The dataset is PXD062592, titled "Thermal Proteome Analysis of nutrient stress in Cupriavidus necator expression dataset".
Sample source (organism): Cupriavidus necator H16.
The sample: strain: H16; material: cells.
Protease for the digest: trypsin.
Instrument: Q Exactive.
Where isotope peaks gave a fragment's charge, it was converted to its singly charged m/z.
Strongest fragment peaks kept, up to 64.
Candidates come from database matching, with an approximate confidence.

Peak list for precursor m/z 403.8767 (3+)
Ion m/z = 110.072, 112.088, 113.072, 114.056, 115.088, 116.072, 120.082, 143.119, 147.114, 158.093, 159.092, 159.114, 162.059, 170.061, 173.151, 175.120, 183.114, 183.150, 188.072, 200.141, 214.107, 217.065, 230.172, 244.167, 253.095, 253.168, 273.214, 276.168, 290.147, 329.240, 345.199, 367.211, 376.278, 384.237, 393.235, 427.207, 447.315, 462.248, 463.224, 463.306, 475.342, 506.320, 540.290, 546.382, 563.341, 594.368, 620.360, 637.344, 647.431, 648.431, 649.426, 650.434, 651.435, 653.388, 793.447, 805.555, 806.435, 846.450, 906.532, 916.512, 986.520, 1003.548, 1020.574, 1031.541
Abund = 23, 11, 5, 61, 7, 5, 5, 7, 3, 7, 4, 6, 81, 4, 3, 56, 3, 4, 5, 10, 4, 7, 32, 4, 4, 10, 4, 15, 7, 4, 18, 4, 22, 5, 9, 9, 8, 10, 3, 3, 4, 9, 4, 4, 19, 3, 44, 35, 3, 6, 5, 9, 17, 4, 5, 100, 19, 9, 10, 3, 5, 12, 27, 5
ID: (+42.01)-M(+15.99)NLRPLHDR [low] or (+42.01)-M(+15.99)NIRPLHDR [low]
Neutral mass: 1208.608 Da
Explained peaks for the first candidate:
175.120,y1 +R
290.147,y2 +D
427.207,y3 +H
214.107,y3++
540.290,y4 +L
637.344,y5 +P
793.447,y6 +R
906.532,y7 +L
1020.574,y8 +N
158.093,y1-NH3
1003.548,y8-NH3
162.059,a1
384.237,internal NLR
110.072,imm(H)
112.088,imm(R-NH3)